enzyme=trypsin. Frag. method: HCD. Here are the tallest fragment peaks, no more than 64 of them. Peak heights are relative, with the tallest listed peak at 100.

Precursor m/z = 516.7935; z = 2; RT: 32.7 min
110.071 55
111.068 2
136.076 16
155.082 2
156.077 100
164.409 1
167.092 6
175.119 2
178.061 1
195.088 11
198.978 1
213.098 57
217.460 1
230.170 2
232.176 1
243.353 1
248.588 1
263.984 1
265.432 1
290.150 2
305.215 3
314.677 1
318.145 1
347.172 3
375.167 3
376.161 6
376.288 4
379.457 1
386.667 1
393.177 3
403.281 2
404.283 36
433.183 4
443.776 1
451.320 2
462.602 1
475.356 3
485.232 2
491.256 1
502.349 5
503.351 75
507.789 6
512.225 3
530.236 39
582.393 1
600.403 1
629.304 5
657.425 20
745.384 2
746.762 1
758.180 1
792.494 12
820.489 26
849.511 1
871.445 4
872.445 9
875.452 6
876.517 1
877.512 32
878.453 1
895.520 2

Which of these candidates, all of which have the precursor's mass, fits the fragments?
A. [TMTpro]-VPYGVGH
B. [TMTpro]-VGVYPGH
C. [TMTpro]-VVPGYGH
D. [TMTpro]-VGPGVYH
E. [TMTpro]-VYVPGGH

Result: C, [TMTpro]-VVPGYGH. Series b and y, matched ions: 6 for A, 6 for B, 12 for C, 4 for D and 6 for E.

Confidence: 99%
Ion assignments: 110.071 imm H | 136.076 imm Y | 155.082 PG internal | 156.077 y1 | 195.088 y2-18 | 213.098 y2 | 305.215 tag ion | 318.145 PGY internal | 375.167 PGYG internal | 376.161 y3 | 376.288 a1 | 404.283 b1 | 433.183 y4 | 475.356 a2 | 503.351 b2 | 507.789 precursor-18(2+) | 530.236 y5 | 582.393 b3-18 | 600.403 b3 | 629.304 y6 | 657.425 b4 | 792.494 a5 | 820.489 b5 | 849.511 a6 | 877.512 b6